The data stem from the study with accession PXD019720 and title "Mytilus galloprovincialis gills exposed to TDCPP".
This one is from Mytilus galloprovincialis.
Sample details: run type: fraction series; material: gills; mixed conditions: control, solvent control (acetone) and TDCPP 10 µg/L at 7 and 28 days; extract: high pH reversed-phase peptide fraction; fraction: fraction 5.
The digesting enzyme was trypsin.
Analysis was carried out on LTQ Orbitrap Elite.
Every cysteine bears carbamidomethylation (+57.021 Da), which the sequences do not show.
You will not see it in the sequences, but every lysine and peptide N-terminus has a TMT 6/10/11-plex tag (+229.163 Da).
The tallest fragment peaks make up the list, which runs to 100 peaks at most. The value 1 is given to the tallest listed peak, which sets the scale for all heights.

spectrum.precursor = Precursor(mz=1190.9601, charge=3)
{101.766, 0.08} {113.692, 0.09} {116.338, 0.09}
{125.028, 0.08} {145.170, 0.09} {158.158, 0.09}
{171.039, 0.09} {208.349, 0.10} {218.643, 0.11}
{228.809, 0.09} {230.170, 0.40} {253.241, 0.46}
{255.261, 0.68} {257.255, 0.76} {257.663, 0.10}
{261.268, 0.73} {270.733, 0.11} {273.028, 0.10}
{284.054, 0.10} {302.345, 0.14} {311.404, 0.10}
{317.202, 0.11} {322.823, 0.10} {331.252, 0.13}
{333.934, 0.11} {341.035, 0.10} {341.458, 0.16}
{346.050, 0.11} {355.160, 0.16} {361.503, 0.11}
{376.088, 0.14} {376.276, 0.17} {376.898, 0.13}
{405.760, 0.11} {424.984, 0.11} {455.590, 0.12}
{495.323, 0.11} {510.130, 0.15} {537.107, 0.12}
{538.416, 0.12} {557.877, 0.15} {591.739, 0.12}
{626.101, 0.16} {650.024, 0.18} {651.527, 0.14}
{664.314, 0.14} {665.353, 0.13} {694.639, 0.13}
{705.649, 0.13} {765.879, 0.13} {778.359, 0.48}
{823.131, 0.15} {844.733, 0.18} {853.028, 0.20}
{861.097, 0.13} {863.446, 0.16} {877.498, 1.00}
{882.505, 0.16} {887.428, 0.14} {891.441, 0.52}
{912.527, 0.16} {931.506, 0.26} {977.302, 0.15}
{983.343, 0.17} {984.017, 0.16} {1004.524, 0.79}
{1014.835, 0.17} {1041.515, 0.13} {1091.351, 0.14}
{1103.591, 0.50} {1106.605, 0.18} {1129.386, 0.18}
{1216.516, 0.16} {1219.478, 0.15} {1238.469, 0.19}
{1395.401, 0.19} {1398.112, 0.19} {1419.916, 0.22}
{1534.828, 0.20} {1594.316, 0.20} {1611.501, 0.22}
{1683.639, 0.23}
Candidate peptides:
  SSEMNILVPKDDGDFTEFPLPEQFK: 90%
Modifications: only the fixed ones | Elemental formula: C154[13C]12H255N32[15N]3O49S | Theoretical neutral mass: 3569.8572 Da | Matched intensity: 27% | Cleavages seen: 8 of 24 | Protein: Adenylyl cyclase-associated protein (MGAL_10B040903, A0A8B6D2D4) | Protein positions: 348-372 | Species: Mytilus galloprovincialis | Measured neutral mass: 3569.858 Da | Order not shown by the fragments: S2-M4, P9-L20, P21-F24
Assigned peaks: 230.170 [intact tag], 317.202 [b1+], 355.160 [internal-PEQ], 376.276 [y1+], 664.314 [b4+], 778.359 [b5+], 863.446 [a6+], 877.498 [y5+], 891.441 [b6+], 1004.524 [b7+], 1103.591 [b8+]